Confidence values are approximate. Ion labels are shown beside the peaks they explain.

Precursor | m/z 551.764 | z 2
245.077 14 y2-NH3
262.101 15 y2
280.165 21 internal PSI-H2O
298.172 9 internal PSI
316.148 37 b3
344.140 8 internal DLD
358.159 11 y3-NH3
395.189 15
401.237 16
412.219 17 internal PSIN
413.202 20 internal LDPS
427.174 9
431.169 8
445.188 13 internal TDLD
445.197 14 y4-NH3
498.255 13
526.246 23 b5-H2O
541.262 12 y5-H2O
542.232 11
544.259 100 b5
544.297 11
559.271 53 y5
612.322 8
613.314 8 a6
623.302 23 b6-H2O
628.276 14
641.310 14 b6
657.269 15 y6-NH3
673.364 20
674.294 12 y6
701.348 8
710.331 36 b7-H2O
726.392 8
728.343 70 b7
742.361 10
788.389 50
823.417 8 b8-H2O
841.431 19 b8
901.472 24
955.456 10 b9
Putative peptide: VTDLDPSINE (near certain)
PTMs: none
Formula: C46H75N11O20
Theoretical neutral mass: 1101.5190 Da
Matched intensity: 72%
Cleavages seen: 7 of 9
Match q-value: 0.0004
From protein: TonB-dependent receptor (CCNA_01859, A0A0H3C8C8)
Position in protein: 474-483
Termini: one end was not made by the enzyme
Order not shown by the fragments: V1-D3

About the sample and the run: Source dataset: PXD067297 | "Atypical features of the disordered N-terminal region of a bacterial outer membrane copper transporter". The material is from Caulobacter vibrioides NA1000. Recorded for this sample: strain: NA1000; medium: PYE. The digest was prepared with trypsin. Data acquired on timsTOF Pro.